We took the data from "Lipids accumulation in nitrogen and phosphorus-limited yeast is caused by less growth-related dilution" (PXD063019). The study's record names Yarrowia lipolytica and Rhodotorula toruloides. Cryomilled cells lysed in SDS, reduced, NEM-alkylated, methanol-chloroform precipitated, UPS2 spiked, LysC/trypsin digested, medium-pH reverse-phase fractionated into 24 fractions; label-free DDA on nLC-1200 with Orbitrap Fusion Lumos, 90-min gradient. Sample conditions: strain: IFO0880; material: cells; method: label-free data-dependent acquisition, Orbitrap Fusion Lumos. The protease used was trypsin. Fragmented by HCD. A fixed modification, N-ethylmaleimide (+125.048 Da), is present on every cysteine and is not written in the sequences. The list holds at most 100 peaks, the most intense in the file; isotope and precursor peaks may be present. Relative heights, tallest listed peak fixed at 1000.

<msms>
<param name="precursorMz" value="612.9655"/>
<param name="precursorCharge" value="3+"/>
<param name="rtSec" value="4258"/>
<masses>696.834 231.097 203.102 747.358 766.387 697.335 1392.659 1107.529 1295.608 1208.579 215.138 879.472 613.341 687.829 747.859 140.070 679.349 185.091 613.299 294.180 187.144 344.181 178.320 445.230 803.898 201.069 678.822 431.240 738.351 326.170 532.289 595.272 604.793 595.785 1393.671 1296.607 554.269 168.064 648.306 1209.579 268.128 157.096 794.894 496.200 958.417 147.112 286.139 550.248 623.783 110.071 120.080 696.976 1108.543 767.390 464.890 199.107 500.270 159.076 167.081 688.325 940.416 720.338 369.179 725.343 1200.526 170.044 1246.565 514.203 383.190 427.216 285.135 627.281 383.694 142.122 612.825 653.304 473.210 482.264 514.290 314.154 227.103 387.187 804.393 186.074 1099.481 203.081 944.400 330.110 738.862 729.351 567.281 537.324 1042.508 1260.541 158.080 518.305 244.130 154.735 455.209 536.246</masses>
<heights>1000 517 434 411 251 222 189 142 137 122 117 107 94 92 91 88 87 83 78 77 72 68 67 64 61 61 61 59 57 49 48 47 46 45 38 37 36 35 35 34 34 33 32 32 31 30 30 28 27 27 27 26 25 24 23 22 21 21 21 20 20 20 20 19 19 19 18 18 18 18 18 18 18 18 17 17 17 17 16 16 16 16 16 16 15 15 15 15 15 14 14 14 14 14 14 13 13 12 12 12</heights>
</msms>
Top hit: TEITPSTCLSFTHFK (prob. 99%)
Molecular formula: C83H125N19O26S
Calculated mass: 1835.8764 Da
Bonds covered: 13 of 14
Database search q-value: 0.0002
Neutral mass: 1835.875 Da
Stretches of unproven order: T1-E2
Fragment assignments: 110.071 = immonium H, 120.080 = immonium F, 147.112 = y1, 157.096 = internal PS-CO, 167.081 = internal PS-H2O, 185.091 = internal PS, 187.144 = internal IT-CO, 199.107 = internal TP, 203.102 = a2, 215.138 = internal IT, 231.097 = b2, 268.128 = internal TPS-H2O, 285.135 = internal HF, 286.139 = internal TPS, 294.180 = y2, 326.170 = b3-H2O, 330.110 = internal TC, 344.181 = b3, 387.187 = internal TPST, 427.216 = b4-H2O, 431.240 = y3, 445.230 = b4, 532.289 = y4, 554.269 = y8++, 595.785 = y9-H2O++, 604.793 = y9++, 627.281 = internal PSTCL, 648.306 = y10++, 679.349 = y5, 687.829 = y11-H2O++, 688.325 = y11-H2O++ 13C, 696.834 = y11++, 697.335 = y11++ 13C, 738.351 = y12-H2O++, 747.358 = y12++, 747.859 = y12++ 13C, 766.387 = y6, 767.390 = y6 13C, 794.894 = y13-H2O++, 803.898 = y13++, 804.393 = y13++ 13C, 879.472 = y7, 940.416 = b8-H2O, 958.417 = b8, 1107.529 = y8, 1108.543 = y8 13C, 1208.579 = y9, 1209.579 = y9 13C, 1295.608 = y10, 1296.607 = y10 13C, 1392.659 = y11, 1393.671 = y11 13C